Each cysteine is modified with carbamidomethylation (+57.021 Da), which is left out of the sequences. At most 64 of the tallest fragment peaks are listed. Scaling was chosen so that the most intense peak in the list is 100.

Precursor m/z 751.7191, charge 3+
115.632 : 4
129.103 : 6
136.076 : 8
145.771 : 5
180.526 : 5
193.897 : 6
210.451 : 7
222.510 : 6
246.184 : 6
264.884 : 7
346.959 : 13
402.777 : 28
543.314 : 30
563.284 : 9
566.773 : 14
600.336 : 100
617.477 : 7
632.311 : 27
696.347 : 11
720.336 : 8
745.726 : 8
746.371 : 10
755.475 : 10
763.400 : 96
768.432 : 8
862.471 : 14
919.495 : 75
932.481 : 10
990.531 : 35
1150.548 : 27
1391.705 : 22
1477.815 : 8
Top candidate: GSASFLQGDTSVLAGVYGPAEVK - very likely
Modified residues: none | Elemental formula: C100H157N25O34 | Backbone bonds with an ion: 9 of 22 | Species: Homo sapiens | Residues the ladder does not order: G1-L6, Q7-V12, P19-E21, V22-K23
Explained peaks: y2 at 246.184; y5 at 543.314; y6 at 600.336; y7 at 763.400; y8 at 862.471; y9 at 919.495; y10 at 990.531; b6 at 563.284; b12 at 1150.548; b15 at 1391.705; y1-H2O at 129.103; y7-NH3 at 746.371; prec-H2O^3+ at 745.726; imm. Y at 136.076

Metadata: organism=Homo sapiens. The peptide ions were fragmented by HCD.